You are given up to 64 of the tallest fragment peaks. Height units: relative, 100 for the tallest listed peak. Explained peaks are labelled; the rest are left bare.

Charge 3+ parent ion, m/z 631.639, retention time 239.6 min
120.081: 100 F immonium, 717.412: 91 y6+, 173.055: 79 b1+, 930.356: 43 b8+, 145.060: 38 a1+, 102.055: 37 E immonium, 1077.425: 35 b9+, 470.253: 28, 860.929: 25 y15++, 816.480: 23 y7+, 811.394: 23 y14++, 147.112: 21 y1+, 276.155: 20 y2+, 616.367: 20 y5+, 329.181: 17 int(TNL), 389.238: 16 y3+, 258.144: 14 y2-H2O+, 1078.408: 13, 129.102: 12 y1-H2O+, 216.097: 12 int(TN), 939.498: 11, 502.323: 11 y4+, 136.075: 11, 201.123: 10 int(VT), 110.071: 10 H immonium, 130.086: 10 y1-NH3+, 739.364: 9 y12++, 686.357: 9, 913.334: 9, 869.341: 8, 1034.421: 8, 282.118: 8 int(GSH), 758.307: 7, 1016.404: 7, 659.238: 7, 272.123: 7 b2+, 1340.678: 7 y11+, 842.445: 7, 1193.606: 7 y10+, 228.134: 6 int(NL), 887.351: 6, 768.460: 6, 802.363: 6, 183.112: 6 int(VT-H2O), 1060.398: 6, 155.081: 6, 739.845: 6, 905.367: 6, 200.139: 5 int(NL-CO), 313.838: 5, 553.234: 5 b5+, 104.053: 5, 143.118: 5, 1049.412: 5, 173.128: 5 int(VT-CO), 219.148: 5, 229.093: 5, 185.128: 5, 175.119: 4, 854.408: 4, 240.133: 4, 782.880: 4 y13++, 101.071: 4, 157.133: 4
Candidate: [Carbamyl]-EVGSHFDDFVTNLIEK
Estimated confidence: very high
Formula: C84H125N21O29
Share of listed intensity explained: 77%
Backbone bonds with an ion: 14 of 15
From protein: Sterol O-acyltransferase 1 (SOAT1, P35610)
Observed mass: 1891.895 Da
Order not fixed by the main ion series: none

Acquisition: Organism of origin: Homo sapiens. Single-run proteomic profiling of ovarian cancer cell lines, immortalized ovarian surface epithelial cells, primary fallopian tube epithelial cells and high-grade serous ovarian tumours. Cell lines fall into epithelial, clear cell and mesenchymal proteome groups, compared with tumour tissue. Conditions of this sample: material: cell line; strain: 59M. Digestion protease: trypsin. Tandem mass spectra were obtained by HCD.